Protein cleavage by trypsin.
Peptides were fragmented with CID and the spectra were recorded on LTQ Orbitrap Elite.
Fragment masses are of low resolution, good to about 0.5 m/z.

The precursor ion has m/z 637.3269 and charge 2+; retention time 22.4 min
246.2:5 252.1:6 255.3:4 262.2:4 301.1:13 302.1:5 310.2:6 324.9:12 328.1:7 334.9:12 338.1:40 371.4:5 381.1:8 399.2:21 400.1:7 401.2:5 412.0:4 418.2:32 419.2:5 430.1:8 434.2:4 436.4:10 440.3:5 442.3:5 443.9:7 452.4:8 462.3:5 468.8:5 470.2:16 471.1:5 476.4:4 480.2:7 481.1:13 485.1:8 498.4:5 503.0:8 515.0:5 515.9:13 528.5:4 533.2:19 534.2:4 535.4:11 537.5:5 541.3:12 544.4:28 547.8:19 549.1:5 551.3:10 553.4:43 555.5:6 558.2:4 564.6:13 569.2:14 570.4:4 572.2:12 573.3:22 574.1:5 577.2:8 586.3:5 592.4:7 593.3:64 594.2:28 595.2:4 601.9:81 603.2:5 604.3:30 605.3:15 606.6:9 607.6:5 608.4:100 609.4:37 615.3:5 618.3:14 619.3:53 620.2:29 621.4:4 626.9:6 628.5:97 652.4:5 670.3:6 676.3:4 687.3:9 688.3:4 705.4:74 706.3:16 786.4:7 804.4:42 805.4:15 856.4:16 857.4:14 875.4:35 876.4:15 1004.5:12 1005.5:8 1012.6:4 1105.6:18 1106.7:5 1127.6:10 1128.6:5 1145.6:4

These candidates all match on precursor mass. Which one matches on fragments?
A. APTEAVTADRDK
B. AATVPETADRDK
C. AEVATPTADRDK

Answer: A
b and y ions that find a matching peak: 20 for A, 14 for B and 15 for C.

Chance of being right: 99%
Assigned peaks: [(252.1, "b3-H2O"), (262.2, "y2"), (381.1, "b4-H2O"), (399.2, "b4"), (400.1, "b4 isotope"), (418.2, "y3"), (419.2, "y3 isotope"), (442.3, "a5"), (470.2, "b5"), (471.1, "b5 isotope"), (533.2, "y4"), (534.2, "y4 isotope"), (541.3, "a6"), (544.4, "y10-H2O++"), (551.3, "b6-H2O"), (553.4, "y10++"), (569.2, "b6"), (570.4, "b6 isotope"), (586.3, "y5-H2O"), (601.9, "y11++"), (604.3, "y5"), (605.3, "y5 isotope"), (628.5, "p-H2O++"), (652.4, "b7-H2O"), (670.3, "b7"), (687.3, "y6-H2O"), (705.4, "y6"), (706.3, "y6 isotope"), (786.4, "y7-H2O"), (804.4, "y7"), (805.4, "y7 isotope"), (856.4, "b9"), (875.4, "y8"), (876.4, "y8 isotope"), (1004.5, "y9"), (1005.5, "y9 isotope"), (1012.6, "b10"), (1105.6, "y10"), (1106.7, "y10 isotope"), (1127.6, "b11"), (1128.6, "b11 isotope")]